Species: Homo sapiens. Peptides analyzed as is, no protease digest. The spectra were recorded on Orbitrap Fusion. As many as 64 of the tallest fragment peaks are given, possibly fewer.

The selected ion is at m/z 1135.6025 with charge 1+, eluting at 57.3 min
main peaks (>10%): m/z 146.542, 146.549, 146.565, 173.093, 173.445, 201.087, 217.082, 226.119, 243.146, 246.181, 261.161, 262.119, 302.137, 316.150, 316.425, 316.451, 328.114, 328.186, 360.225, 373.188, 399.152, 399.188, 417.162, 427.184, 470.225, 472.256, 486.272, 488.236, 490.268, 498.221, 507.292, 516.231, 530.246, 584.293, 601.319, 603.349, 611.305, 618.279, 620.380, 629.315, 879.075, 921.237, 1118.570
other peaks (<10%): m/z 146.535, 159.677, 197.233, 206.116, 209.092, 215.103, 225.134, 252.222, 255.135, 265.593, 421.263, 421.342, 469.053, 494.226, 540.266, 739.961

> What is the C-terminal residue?
V, valine.

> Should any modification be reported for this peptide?
No, none to report.

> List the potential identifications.
AETDVLFNKV
Certainty: high
Close rivals: none found

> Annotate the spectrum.
173.093,a2
201.087,b2
215.103,DV internal
217.082,TD internal
243.146,NK internal
246.181,y2
261.161,LF internal
262.119,FN internal
302.137,b3
316.150,TDV internal
328.186,DVL internal
360.225,y3
417.162,b4
488.236,a5
498.221,b5-H2O
507.292,y4
516.231,b5
601.319,a6
603.349,y5-NH3
611.305,b6-H2O
620.380,y5
629.315,b6
1118.570,prec-NH3

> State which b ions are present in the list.
b2, b3, b4, b5 and b6.

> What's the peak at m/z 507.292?
At m/z 507.292 the ion is y4, which denotes the last 4 residues (FNKV), charge 1+.

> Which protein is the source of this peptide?
PMS1 protein homolog 1 (PMS1, P54277), residues 364 to 373.